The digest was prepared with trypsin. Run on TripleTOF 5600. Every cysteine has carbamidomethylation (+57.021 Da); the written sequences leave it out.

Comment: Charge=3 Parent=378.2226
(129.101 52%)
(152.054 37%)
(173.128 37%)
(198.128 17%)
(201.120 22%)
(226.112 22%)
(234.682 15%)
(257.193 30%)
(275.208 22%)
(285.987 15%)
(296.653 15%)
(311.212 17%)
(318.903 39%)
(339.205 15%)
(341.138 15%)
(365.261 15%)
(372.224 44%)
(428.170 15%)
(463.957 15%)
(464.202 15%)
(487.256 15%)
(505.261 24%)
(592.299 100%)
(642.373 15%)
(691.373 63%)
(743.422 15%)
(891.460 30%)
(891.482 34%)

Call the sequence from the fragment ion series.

At charge 3+, a precursor m/z of 378.2226 gives a neutral mass of 1131.646 Da.

The y series goes from the C-terminus, and its starting value is water plus a proton (19.018):
y2 275.208: +256.190 = a gap consistent with K + K
y4 505.261: +230.053 = a gap consistent with D + D
y5 592.299: +87.038 = S
y6 691.373: +99.074 = V
y8 891.482: +200.109 = possibly L/I + S, or T + V
Step from the last y ion to MH+: 241.17 = possibly K + L/I

Reading, N- to C-terminus: [gap 241.17][gap 200.109]VS[gap 230.053][gap 256.190] (unresolved stretches are given as masses).

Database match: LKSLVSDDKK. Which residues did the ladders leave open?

241.17 Da is LK, whose residues add up to 241.179.
200.109 Da is SL, whose residues add up to 200.116.
230.053 Da is DD, whose residues add up to 230.054.
256.190 Da is KK, whose residues add up to 256.190.
The whole peptide comes to 1131.650 Da, against 1131.646 measured.

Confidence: high
Fragment matches: y2 = 275.208, y5++ = 296.653, b3-H2O = 311.212, b7++ = 372.224, y4-H2O = 487.256, y4 = 505.261, y5 = 592.299, y6 = 691.373, b7 = 743.422, y8 = 891.482